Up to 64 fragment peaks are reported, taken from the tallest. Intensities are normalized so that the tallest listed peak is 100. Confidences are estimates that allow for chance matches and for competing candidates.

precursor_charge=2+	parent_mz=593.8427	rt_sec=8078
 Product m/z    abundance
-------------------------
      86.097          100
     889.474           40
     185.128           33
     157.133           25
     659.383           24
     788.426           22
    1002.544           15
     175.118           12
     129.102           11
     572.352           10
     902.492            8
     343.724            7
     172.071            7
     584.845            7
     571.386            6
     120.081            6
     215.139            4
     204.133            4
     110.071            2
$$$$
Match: LAITESGILNR, 99%
Chemical formula: C51H91N15O17; Mass error: -0.7 ppm; Explained intensity: 79%; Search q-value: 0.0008; From protein: Indole-3-glycerol phosphate synthase (trpC, Q88QR6); Order not shown by the fragments: L1-A2, G7-N10
Assigned peaks: y1 175.118 | y5 572.352 | y6 659.383 | y7 788.426 | y8 889.474 | b2 185.128 | a2 157.133 | int. IT 215.139 | imm L/I 86.097

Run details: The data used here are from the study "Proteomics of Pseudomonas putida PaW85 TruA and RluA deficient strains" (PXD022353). This sample is of Pseudomonas putida KT2440 origin. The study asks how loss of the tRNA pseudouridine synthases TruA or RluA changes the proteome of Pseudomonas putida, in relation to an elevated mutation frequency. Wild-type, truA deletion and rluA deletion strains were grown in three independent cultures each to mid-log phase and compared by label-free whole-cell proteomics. Experimental condition: strain: PaW85 (KT2440 isogenic); material: whole cells; genotype: rluA deletion; medium: M9 glucose + casamino acids; time: mid-log phase. The digestion used trypsin. Mass spectrometer used: LTQ Orbitrap XL.